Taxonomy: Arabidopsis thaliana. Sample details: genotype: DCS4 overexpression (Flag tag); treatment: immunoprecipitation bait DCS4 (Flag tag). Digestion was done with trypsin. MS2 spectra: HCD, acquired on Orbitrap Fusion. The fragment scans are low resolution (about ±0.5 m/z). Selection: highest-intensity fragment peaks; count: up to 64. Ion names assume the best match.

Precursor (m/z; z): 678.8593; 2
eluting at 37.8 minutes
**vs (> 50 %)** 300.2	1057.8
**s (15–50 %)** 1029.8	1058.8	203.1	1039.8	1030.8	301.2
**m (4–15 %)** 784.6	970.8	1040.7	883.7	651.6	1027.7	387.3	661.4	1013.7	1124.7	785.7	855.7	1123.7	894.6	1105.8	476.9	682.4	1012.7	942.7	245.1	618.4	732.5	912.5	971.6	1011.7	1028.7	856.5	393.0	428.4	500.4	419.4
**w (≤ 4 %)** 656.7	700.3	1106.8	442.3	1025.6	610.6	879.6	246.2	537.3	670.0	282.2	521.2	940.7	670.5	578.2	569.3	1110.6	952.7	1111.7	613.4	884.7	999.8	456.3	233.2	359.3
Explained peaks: 203.1: y2 | 300.2: y3 | 387.3: y4 | 500.4: b4 | 613.4: b5 | 784.6: b7 | 785.7: b7 isotope | 883.7: b8 | 884.7: b8 isotope | 952.7: b9-H2O | 970.8: b9 | 971.6: b9 isotope | 1029.8: a10 | 1039.8: b10-H2O | 1057.8: b10 | 1058.8: b10 isotope
Peptide: RITELGNVSSPPS
Probability correct: 99%
Elemental formula: C57H97N17O21
Precursor error: -0.3 ppm
Explained intensity: 59%
Cleavages seen: 7 of 12
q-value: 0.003
Residues whose order the peaks leave open: R1-E4, G6-N7, P12-S13